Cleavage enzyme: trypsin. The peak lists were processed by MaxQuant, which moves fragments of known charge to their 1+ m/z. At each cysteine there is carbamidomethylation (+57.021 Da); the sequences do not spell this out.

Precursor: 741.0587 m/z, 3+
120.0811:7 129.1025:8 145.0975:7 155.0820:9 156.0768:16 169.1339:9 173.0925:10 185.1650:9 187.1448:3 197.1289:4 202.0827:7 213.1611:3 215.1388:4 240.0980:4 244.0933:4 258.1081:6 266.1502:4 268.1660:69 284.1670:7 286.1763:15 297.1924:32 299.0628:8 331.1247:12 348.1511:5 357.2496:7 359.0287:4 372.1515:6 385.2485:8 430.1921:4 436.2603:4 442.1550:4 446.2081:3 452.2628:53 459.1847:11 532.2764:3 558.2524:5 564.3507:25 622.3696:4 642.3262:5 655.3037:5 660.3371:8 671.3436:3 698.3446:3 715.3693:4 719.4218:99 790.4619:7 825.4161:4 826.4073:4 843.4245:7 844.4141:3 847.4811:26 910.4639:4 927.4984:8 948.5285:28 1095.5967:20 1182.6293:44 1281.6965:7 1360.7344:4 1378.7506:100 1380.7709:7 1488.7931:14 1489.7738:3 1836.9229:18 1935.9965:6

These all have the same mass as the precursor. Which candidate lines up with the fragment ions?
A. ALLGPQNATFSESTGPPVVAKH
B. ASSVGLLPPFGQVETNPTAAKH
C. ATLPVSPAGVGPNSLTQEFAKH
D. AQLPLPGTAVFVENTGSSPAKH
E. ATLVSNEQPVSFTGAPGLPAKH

Candidate E.

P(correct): 0.99
What each peak is:
120.0811  imm. F
145.0975  a2
155.0820  b2-H2O
156.0768  y1
169.1339  int PV-CO
173.0925  b2
185.1650  int LV-CO
187.1448  int TL-CO
197.1289  int PV
202.0827  int SN
213.1611  int LV
215.1388  int TL
240.0980  int EQ-H2O
244.0933  int NE
258.1081  int EQ
268.1660  b3-H2O
286.1763  b3
297.1924  int PAK
331.1247  int SNE
357.2496  a4
372.1515  int NEQ
385.2485  b4
430.1921  int VSNE
452.2628  y4
459.1847  int SNEQ
532.2764  int PVSFT
564.3507  int PGLPAK
622.3696  y6
715.3693  b7
719.4218  y7
790.4619  y8
825.4161  b8-H2O
843.4245  b8
847.4811  y9
948.5285  y10
1095.5967  y11
1182.6293  y12
1281.6965  y13
1360.7344  y14-H2O
1378.7506  y14
1488.7931  y15-H2O
1489.7738  y15-NH3
1836.9229  y18
1935.9965  y19